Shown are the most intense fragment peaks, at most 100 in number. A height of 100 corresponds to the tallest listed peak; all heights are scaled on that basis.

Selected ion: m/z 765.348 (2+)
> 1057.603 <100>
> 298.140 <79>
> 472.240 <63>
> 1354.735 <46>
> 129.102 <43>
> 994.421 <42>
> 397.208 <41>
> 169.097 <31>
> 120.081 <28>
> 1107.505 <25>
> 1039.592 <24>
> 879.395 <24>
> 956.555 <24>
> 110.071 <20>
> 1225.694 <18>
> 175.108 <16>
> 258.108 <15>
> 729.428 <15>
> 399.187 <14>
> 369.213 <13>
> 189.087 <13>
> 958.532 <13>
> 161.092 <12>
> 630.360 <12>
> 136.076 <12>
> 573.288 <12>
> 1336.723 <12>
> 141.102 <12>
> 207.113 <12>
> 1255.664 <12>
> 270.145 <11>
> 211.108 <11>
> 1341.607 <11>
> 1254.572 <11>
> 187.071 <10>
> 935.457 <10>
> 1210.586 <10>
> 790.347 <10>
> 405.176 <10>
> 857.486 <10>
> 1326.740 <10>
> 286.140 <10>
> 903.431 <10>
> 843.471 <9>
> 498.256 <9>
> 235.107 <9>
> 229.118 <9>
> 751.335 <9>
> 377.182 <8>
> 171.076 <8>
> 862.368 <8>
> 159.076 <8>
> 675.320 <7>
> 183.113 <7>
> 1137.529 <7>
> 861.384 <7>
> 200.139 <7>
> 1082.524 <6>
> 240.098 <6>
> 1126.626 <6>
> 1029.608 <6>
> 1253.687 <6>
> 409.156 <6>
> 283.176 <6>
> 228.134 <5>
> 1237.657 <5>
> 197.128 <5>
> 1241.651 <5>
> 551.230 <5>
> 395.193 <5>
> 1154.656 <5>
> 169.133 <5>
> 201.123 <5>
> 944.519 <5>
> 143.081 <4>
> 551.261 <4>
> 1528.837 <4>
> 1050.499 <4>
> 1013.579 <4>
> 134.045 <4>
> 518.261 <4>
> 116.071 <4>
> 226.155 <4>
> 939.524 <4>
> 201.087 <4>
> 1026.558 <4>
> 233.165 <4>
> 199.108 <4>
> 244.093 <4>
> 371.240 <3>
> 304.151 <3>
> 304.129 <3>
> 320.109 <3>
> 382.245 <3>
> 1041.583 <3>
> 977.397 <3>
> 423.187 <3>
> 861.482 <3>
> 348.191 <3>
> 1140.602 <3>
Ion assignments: 120.081 imm(F), 134.045 y1, 161.092 a2, 171.076 b2-H2O, 187.071 y2-H2O, 189.087 b2, 258.108 b3-H2O, 320.109 y3, 348.191 SFL internal, 395.193 a4, 405.176 b4-H2O, 423.187 b4, 518.261 b5-H2O, 751.335 y6, 861.384 y7-H2O, 862.368 y7-NH3, 879.395 y7, 935.457 b8, 977.397 y8-NH3, 994.421 y8, 1082.524 b9, 1107.505 y9, 1210.586 b10, 1254.572 y10, 1341.607 y11
First choice: TSSFLDQRFQDAD - 0.99
Modified residues: none; Elemental formula: C65H96N18O25; Intensity explained: 23%; Measured neutral mass: 1528.681 Da

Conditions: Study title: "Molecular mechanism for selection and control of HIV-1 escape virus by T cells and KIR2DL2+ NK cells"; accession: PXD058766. Species in the dataset: Homo sapiens and Human immunodeficiency virus 1. No digest: the peptides were measured without adding a protease. MS/MS acquired on Q Exactive HF.